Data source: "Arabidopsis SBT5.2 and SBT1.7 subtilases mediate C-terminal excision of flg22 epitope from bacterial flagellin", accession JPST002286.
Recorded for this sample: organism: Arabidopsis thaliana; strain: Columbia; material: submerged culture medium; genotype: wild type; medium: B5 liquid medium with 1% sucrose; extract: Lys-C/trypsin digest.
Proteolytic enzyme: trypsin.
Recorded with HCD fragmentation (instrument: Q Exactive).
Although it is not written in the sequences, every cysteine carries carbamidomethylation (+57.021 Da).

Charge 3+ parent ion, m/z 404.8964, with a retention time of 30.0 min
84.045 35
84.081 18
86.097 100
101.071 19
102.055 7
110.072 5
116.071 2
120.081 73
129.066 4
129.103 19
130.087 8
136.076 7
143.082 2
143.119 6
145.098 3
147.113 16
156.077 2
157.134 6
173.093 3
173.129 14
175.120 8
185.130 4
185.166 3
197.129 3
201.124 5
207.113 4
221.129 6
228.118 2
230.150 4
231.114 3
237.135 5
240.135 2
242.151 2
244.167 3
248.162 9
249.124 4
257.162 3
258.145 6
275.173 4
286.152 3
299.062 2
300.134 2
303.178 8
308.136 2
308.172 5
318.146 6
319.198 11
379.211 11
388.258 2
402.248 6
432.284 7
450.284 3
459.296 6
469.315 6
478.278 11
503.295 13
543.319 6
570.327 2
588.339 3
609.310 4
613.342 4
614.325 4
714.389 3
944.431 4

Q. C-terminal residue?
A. Lysine (K).

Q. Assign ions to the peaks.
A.
| m/z | ion |
|---|---|
| 147.113 | y1 |
| 275.173 | y2 |
| 388.258 | y3 |
| 459.296 | y4 |
| 230.150 | y4^2 |
| 588.339 | y5 |
| 237.135 | b2 |
| 308.172 | b3 |
| 379.211 | b4 |
| 478.278 | b5 |
| 129.103 | y1-H2O |
| 130.087 | y1-NH3 |
| 257.162 | y2-H2O |
| 258.145 | y2-NH3 |
| 570.327 | y5-H2O |
| 450.284 | a5 |
| 143.082 | int. AA |
| 157.134 | int. AI-CO |
| 185.130 | int. AI |
| 242.151 | int. IQ |
| 84.045 | imm E-H2O |
| 84.081 | imm K-NH3 |
| 86.097 | imm L/I |
| 101.071 | imm Q |
| 102.055 | imm E |
| 110.072 | imm H |
| 120.081 | imm F |

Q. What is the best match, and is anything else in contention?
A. VHAAVFEAIQK [confident, 99%]

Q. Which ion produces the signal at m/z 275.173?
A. m/z 275.173 is y2: the last 2 residues (QK), charge 1+.

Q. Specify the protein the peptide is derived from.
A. Thiol:disulfide interchange protein DsbA (dsbA, O52376, Pseudomonas syringae), residues 110 to 120.

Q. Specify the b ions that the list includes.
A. b2, b3, b4 and b5.